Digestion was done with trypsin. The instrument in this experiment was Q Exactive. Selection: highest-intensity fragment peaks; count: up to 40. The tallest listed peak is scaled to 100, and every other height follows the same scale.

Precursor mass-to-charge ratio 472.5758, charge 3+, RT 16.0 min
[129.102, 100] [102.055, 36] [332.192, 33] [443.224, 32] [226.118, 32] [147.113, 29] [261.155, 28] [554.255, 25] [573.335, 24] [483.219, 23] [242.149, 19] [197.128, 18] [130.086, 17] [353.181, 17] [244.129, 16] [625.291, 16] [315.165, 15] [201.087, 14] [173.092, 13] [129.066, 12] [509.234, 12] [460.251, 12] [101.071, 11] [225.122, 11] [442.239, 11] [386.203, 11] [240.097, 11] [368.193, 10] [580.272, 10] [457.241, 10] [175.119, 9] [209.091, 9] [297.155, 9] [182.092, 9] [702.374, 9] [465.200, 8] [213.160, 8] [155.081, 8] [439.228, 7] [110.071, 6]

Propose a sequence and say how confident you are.
EQKDAAAELQANK (confidence 99%)

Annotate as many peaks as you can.
y1 +K at 147.11; y2 +N at 261.16; y3 +A at 332.19; y4 +Q at 460.25; y5 +L at 573.34; y6 +E at 702.37; b3 +EQK at 386.20; y1-H2O at 129.10; y1-NH3 at 130.09; y2-NH3 at 244.13; y3-NH3 at 315.17; y4-H2O at 442.24; y4-NH3 at 443.22; b2-H2O at 240.10; b3-H2O at 368.19; b4-H2O at 483.22; b5-H2O at 554.26; b6-H2O at 625.29; a1 at 102.06; internal-AE-CO at 173.09; internal-AE at 201.09; internal-LQ at 242.15; immonium Q at 101.07

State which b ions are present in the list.
b3.

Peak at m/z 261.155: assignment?
The peak at m/z 261.155 comes from y2, that is, the last 2 residues (NK), charge 1+.